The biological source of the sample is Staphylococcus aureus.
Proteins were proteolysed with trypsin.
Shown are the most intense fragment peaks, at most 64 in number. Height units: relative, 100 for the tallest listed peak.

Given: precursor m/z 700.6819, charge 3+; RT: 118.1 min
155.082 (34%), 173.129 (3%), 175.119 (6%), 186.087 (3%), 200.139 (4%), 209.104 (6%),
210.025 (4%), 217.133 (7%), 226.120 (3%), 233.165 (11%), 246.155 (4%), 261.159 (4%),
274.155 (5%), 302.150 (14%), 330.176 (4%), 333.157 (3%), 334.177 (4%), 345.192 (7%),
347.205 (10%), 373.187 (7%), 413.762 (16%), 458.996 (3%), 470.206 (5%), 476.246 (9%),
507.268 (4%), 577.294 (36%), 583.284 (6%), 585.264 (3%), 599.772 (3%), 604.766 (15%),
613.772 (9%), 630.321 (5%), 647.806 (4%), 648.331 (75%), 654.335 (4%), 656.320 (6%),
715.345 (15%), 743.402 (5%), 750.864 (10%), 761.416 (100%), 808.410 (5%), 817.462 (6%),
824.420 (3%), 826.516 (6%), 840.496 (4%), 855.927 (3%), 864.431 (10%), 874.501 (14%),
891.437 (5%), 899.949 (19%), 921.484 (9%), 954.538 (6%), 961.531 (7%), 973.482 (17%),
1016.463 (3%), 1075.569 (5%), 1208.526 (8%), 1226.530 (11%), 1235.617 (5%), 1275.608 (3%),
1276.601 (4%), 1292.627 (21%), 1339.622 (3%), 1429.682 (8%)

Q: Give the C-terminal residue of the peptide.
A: Arginine, R.

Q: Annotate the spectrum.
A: y1 +R at 175.119, y2 +A at 246.155, y3 +T at 347.205, y4 +E at 476.246, y5 +T at 577.294, y6 +A at 648.331, y7 +L at 761.416, y8 +I at 874.501, y9 +S at 961.531, y10 +N at 1075.569, y12 +GC[+57.0215] at 1292.627, y13 +H at 1429.682, y13++ at 715.345, y14++ +A at 750.864, y16++ +NI at 864.431, y17++ +A at 899.949, y18++ +F at 973.482, b2 +GP at 155.082, b3 +F at 302.150, b4 +A at 373.187, b8 at 808.410, b12 at 1226.530, b12++ at 613.772, b13 +I at 1339.622, y3-NH3 at 330.176, y6-H2O at 630.321, y7-H2O at 743.402, y12-NH3 at 1275.608, y17-NH3++ at 891.437, b5-NH3 at 470.206, b6-NH3 at 583.284, b12-H2O at 1208.526, b12-H2O++ at 604.766, a3 at 274.155, a4 at 345.192, internal-AN at 186.087, internal-AH at 209.104, internal-FAN at 333.157, y12-NH3 M+1 at 1276.601

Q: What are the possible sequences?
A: GPFANIAHGC[+57.0215]NSILATETAR
Chance of being right: 99%